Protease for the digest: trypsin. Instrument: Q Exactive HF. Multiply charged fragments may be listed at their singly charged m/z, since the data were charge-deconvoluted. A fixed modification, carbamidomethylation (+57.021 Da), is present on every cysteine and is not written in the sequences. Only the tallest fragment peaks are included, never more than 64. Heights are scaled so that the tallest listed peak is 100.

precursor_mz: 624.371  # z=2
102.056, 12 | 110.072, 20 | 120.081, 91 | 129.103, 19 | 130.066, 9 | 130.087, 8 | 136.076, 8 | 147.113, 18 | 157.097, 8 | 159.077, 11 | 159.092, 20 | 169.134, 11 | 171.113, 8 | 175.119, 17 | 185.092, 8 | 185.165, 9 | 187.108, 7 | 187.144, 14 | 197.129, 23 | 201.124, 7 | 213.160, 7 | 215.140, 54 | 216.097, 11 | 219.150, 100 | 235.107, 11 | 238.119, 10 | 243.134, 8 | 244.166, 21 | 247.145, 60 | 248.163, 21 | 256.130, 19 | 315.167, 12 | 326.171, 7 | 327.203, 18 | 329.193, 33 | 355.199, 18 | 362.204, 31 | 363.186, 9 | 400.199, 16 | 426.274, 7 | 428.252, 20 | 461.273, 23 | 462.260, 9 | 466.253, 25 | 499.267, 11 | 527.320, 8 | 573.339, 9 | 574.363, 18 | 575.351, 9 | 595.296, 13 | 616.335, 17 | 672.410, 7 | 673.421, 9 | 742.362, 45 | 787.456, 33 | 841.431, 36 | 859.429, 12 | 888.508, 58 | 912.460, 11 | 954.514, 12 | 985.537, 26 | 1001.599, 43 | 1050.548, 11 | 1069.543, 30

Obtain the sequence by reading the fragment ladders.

The precursor has m/z 624.371 and charge 2+, which gives a neutral mass of 1246.727 Da.

y ions in order from the C-terminus, measured from water plus a proton (19.018):
y1 147.113: +128.095 = K
y3 362.204: +215.091 = a gap that may be N + T, or Q + S (this step gives no order)
y5 574.363: +212.159 = a gap that may be L/I + V (this step gives no order)
y6 673.421: +99.058 = V
y8 888.508: +215.087 = a gap that may be N + T, or Q + S (this step gives no order)
y9 1001.599: +113.091 = L/I
Beyond the last y ion, up to the whole peptide (MH+): 246.14 = a gap that may be F + V (this step gives no order)

b series, reading in from the N-terminus, initial value a proton (1.007):
b2 247.145: +246.138 = a gap that may be F + V (this step gives no order)
b4 461.273: +214.128 = a gap that may be L/I + T (this step gives no order)
b ion 787.456: +326.183 = an unassigned stretch

Between the cleavages of b 461.273 and y 888.508, by the precursor mass: 101.04 = T
Between the cleavages of b 461.273 and y 673.421, by the precursor mass: 114.05 = N
Between the cleavages of b 787.456 and y 574.363, by the precursor mass: 113.08 = L/I
Between the cleavages of b 787.456 and y 362.204, by the precursor mass: 99.08 = V

So far the sequence reads {246.138}LTNVLV{215.091}K, with masses in place of the unread parts. Read L as L or I.

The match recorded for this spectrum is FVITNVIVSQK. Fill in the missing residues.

246.138 Da is FV, whose residues add up to 246.137.
215.091 Da is SQ, whose residues add up to 215.091.
The whole peptide comes to 1246.729 Da, against 1246.727 measured.

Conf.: very high, 99%
Assigned peaks:
m/z 120.081: imm(F)
m/z 129.103: y1-H2O
m/z 130.087: y1-NH3
m/z 147.113: y1
m/z 219.150: a2
m/z 247.145: b2
m/z 315.167: int TNV
m/z 327.203: int NVI
m/z 362.204: y3
m/z 426.274: int NVIV
m/z 428.252: int VITN
m/z 461.273: b4
m/z 574.363: y5
m/z 673.421: y6
m/z 787.456: b7
m/z 888.508: y8
m/z 1001.599: y9